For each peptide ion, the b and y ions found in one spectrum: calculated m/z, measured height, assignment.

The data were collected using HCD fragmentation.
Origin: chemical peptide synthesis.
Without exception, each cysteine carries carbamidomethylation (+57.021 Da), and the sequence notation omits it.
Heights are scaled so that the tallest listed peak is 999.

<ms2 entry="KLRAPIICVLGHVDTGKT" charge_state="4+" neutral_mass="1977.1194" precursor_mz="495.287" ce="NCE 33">
<peak_mz>120.066 248.160 283.692 305.182 310.666 340.234 379.196 396.201 396.776 398.287 406.230 407.706 453.608 464.248 469.325 476.792 513.783 521.257 524.973 526.326 577.663 593.798 611.379 617.349 620.325 650.340 679.461 679.908 757.384 786.956 792.545 814.405 865.990 927.489 1026.558</peak_mz>
<abundance>999 136 318 136 45 840 159 159 568 68 318 159 91 363 114 431 227 409 136 272 68 727 159 91 272 159 976 250 114 91 250 409 91 250 68</abundance>
<annotation>"y1" "y2" "b5^2" "y3" "y6^2" "b6^2" "y7^2" "y11^3" "b7^2" "b3" "y4" "y8^2" "b12^3" "y9^2" "b4" "b8^2" "y10^2" "y5" "b14^3" "b9^2" "b16^3" "y11^2" "b11^2" "y17^3" "y6" "y12^2" "b6" "b12^2" "y7" "b14^2" "b7" "y8" "b16^2" "y9" "y10"</annotation>
</ms2>

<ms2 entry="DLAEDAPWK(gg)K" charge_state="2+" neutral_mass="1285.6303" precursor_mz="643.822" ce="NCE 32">
<peak_mz>147.113 229.118 300.155 372.214 389.251 429.198 429.727 529.767 544.225 575.330 615.262 672.383 743.420 858.447 987.489 1058.526 1140.532</peak_mz>
<abundance>100 799 330 10 290 60 10 40 60 130 30 999 470 490 420 470 10</abundance>
<annotation>"y1" "b2" "b3" "y5^2" "y2" "b4" "y6^2" "y8^2" "b5" "y3" "b6" "y4" "y5" "y6" "y7" "y8" "b9"</annotation>
</ms2>

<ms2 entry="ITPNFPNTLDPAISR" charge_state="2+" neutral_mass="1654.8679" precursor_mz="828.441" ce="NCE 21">
<peak_mz>215.139 543.325 573.303 615.828 658.352 721.375 771.899 1083.579 1113.557 1230.648 1441.743</peak_mz>
<abundance>10 50 50 20 20 999 50 130 10 10 20</abundance>
<annotation>"b2" "y5" "b5" "y11^2" "y6" "y13^2" "y14^2" "y10" "b10" "y11" "y13"</annotation>
</ms2>

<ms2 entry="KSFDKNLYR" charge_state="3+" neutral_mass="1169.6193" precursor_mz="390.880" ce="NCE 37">
<peak_mz>175.119 216.134 338.182 347.206 363.203 404.719 451.266 478.230 521.769 565.309 606.325 693.404 808.431</peak_mz>
<abundance>999 29 770 71 29 43 642 71 14 514 29 228 271</abundance>
<annotation>"y1" "b2" "y2" "y5^2" "b3" "y6^2" "y3" "b4" "y8^2" "y4" "b5" "y5" "y6"</annotation>
</ms2>

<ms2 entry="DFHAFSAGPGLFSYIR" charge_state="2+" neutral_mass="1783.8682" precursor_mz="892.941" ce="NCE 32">
<peak_mz>175.119 288.203 400.162 451.266 471.199 538.298 618.267 685.367 705.299 761.894 776.336 833.358 835.428 855.472 952.525 1009.547 1080.584 1167.616 1314.684 1385.721</peak_mz>
<abundance>100 30 999 30 619 50 170 60 70 140 30 40 20 10 130 250 150 280 270 190</abundance>
<annotation>"y1" "y2" "b3" "y3" "b4" "y4" "b5" "y5" "b6" "y14^2" "b7" "b8" "y15^2" "y7" "y8" "y9" "y10" "y11" "y12" "y13"</annotation>
</ms2>

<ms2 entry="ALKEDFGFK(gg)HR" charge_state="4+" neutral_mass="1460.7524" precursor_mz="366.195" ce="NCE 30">
<peak_mz>156.593 175.119 185.128 277.662 279.150 312.178 351.196 379.706 426.551 442.266 453.241 464.246 510.754 554.316 557.293 575.275 639.323 701.384 704.361 758.406 905.474 1020.501 1149.544</peak_mz>
<abundance>140 759 80 130 20 999 490 589 130 50 599 60 250 709 200 450 420 370 20 609 170 120 60</abundance>
<annotation>"y2^2" "y1" "b2" "y3^2" "b5^2" "y2" "y4^2" "y5^2" "y9^3" "b4" "y6^2" "y10^3" "y7^2" "y3" "b5" "y8^2" "y9^2" "y4" "b6" "y5" "y6" "y7" "y8"</annotation>
</ms2>

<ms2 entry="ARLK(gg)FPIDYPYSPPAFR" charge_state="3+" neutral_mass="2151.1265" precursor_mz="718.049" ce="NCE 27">
<peak_mz>175.119 228.146 245.642 294.169 337.685 341.230 365.722 414.248 467.743 470.790 490.277 528.303 549.274 583.367 587.330 609.835 658.362 674.362 711.856 730.436 739.893 783.409 785.390 827.489 837.425 934.478 940.573 1055.600 1097.542 1212.568 1218.663 1325.652 1565.811</peak_mz>
<abundance>30 20 10 90 10 10 20 110 619 110 100 180 150 50 689 320 150 639 20 210 40 60 10 30 440 999 100 450 100 150 420 10 20</abundance>
<annotation>"y1" "b2" "y4^2" "y5^2" "y6^2" "b3" "b5^2" "b6^2" "y8^2" "b7^2" "y4" "b8^2" "y9^2" "b4" "y5" "b9^2" "b10^2" "y6" "y12^2" "b5" "b11^2" "b12^2" "y13^2" "b6" "y7" "y8" "b7" "b8" "y9" "y10" "b9" "y11" "b12"</annotation>
</ms2>

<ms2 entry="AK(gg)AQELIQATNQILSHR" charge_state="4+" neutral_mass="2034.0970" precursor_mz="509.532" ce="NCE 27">
<peak_mz>175.119 256.651 312.178 313.193 314.182 321.664 323.514 377.222 378.206 385.219 389.879 399.210 427.574 434.243 434.748 465.269 484.767 498.777 512.294 513.278 520.286 534.296 584.315 584.820 625.378 640.857 642.321 697.399 753.437 755.405 761.920 762.412 867.480 868.489 968.527 1039.564 1167.623</peak_mz>
<abundance>60 20 60 40 90 100 10 10 150 40 30 290 70 60 70 20 190 20 460 170 589 30 999 609 160 619 759 90 90 839 30 30 80 140 140 120 20</abundance>
<annotation>"y1" "y4^2" "y2" "y5^2" "b2" "b5^2" "y8^3" "y6^2" "b6^2" "b3" "y10^3" "y3" "y11^3" "y7^2" "b7^2" "y12^3" "y8^2" "b8^2" "y4" "b4" "y9^2" "b9^2" "y10^2" "b10^2" "y5" "y11^2" "b5" "y12^2" "y6" "b6" "y13^2" "b13^2" "y7" "b7" "y8" "y9" "y10"</annotation>
</ms2>

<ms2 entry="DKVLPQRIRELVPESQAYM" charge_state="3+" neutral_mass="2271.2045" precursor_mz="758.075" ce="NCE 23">
<peak_mz>150.058 244.129 313.122 384.159 724.441 825.345 837.494 881.005 908.972 945.034 965.514 980.552 1015.049 1062.084</peak_mz>
<abundance>200 50 475 50 275 75 50 50 50 225 50 999 75 225</abundance>
<annotation>"y1" "b2" "y2" "y3" "b12^2" "y7" "b7" "b15^2" "y15^2" "b16^2" "y16^2" "b17^2" "y17^2" "b18^2"</annotation>
</ms2>

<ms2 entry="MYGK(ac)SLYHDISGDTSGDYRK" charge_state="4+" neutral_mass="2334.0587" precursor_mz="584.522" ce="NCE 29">
<peak_mz>147.113 233.642 291.156 295.111 303.214 319.666 352.133 363.182 413.706 466.277 471.220 484.223 499.731 543.247 569.255 576.273 581.304 599.789 605.283 638.326 657.302 661.985 669.313 680.992 725.358 725.831 735.347 755.338 807.363 826.405 863.905 907.421 941.432 992.474 998.454 1020.985 1022.476 1085.486 1198.570 1313.597</peak_mz>
<abundance>130 130 60 370 50 150 50 470 589 949 70 180 210 320 50 60 220 140 240 799 180 140 170 999 799 589 589 50 340 509 240 979 140 60 300 220 110 500 120 60</abundance>
<annotation>"y1" "y3^2" "y4^2" "b2" "y2" "y5^2" "b3" "y6^2" "y7^2" "y3" "y8^2" "y13^3" "y9^2" "y10^2" "b9^2" "y15^3" "y4" "y11^2" "y16^3" "y5" "y12^2" "y17^3" "b11^2" "y18^3" "y6" "y13^2" "y19^3" "b13^2" "y14^2" "y7" "y15^2" "y16^2" "y8" "y17^2" "y9" "y18^2" "b8" "y10" "y11" "y12"</annotation>
</ms2>

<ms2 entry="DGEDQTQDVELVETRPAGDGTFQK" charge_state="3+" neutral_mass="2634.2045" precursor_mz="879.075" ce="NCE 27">
<peak_mz>147.113 173.056 275.171 302.098 417.125 422.240 538.778 545.184 580.309 589.302 646.231 653.823 703.357 752.357 759.899 774.290 823.394 824.420 858.390 873.955 889.317 920.447 931.468 995.497 1046.021 1076.548 1110.051 1117.428 1167.564 1177.596 1230.512 1306.639 1405.707</peak_mz>
<abundance>33 166 33 311 255 33 33 155 166 155 144 433 211 22 244 44 22 511 22 289 44 100 710 688 999 11 189 22 355 22 22 44 11</abundance>
<annotation>"y1" "b2" "y2" "b3" "b4" "y3" "y10^2" "b5" "y5" "y11^2" "b6" "y12^2" "y13^2" "y7" "y14^2" "b7" "y8" "y15^2" "b15^2" "y16^2" "b8" "y9" "y17^2" "y18^2" "y19^2" "y10" "y20^2" "b10" "y21^2" "y11" "b11" "y12" "y13"</annotation>
</ms2>

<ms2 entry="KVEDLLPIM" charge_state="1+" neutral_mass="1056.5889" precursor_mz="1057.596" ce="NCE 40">
<peak_mz>150.058 228.171 263.142 357.213 360.195 472.240 585.324 698.408 795.461</peak_mz>
<abundance>58 174 203 680 391 999 738 550 58</abundance>
<annotation>"y1" "b2" "y2" "b3" "y3" "b4" "b5" "b6" "b7"</annotation>
</ms2>

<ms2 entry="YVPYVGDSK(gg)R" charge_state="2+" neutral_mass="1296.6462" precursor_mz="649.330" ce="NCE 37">
<peak_mz>175.119 263.139 360.192 417.257 504.289 518.265 523.255 562.275 619.316 676.337 775.406 938.469 1035.522</peak_mz>
<abundance>130 70 90 30 370 90 20 10 100 839 999 579 719</abundance>
<annotation>"y1" "b2" "b3" "y2" "y3" "y8^2" "b4" "b9^2" "y4" "y5" "y6" "y7" "y8"</annotation>
</ms2>